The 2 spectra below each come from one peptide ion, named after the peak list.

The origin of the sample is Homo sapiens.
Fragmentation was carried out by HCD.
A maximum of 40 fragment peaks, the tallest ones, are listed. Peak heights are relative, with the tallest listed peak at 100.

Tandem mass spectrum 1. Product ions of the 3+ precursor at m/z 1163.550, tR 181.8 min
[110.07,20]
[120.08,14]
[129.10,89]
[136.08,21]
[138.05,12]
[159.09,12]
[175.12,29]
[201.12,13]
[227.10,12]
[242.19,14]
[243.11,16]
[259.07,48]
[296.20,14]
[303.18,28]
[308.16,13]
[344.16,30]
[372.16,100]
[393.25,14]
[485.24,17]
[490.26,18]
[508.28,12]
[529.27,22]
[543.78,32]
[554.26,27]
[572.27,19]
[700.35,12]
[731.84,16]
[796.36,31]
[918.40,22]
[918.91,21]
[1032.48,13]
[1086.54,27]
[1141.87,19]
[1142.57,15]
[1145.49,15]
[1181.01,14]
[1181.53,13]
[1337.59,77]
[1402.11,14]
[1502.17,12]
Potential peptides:
- EMLLSLKPSEAPELDEDEGFGDWSQRPEQR (prob. 90%)
Modified residues: none; Molecular formula: C150H230N40O54S; Measured neutral mass: 3487.628 Da
Ion assignments: imm F 120.08 | imm W 159.09 | y1 175.12 | y2 303.18 | y4 529.27 | y8++ 543.78 | y12++ 731.84 | y13++ 796.36 | y15++ 918.40 | y8 1086.54 | y19++ 1145.49 | y20++ 1181.01 | y23++ 1337.59

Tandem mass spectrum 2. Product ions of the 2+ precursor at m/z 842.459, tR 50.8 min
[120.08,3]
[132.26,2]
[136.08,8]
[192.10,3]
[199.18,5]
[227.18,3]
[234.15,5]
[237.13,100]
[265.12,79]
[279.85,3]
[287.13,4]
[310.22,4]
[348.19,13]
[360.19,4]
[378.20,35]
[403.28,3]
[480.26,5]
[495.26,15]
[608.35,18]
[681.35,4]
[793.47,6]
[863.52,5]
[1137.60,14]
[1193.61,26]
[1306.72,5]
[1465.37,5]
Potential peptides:
- TYLLGSDAAALLFNSK (prob. 90%)
Modified residues: none; Molecular formula: C77H122N18O24; Measured neutral mass: 1682.903 Da
Ion assignments: imm F 120.08 | imm Y 136.08 | internal LL-CO 199.18 | internal LL 227.18 | y2 234.15 | a2 237.13 | b2 265.12 | y3 348.19 | b3-H2O 360.19 | b3 378.20 | y4 495.26 | y5 608.35 | y12 1193.61 | y13 1306.72